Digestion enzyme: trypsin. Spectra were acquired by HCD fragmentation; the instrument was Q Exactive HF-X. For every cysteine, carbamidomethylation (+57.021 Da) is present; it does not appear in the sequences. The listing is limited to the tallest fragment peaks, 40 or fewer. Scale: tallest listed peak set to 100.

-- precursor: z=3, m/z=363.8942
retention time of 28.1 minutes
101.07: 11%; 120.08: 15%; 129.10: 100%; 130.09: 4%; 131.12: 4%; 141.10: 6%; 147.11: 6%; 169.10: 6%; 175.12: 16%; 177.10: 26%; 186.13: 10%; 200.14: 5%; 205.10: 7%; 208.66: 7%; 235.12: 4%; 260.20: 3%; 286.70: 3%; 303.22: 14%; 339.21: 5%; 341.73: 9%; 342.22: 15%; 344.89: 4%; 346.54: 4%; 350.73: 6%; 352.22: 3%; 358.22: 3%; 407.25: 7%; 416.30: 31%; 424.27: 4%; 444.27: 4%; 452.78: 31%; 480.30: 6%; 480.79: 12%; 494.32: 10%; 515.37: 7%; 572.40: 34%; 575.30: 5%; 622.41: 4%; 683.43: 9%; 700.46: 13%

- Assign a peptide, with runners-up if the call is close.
  GKGFQGVIKR, probability 0.99

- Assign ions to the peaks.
  101.07 -> Imm-Q; 120.08 -> Imm-F; 169.10 -> b2-NH3; 175.12 -> y1; 177.10 -> int GF-CO; 186.13 -> b2; 200.14 -> y3-NH3++; 205.10 -> int GF; 208.66 -> y3++; 286.70 -> y5++; 303.22 -> y2; 342.22 -> y6-NH3++; 344.89 -> y9+++; 350.73 -> y6++; 358.22 -> precursor-NH3+++; 416.30 -> y3; 424.27 -> y7++; 452.78 -> y8++; 515.37 -> y4; 572.40 -> y5; 575.30 -> b6; 683.43 -> y6-NH3; 700.46 -> y6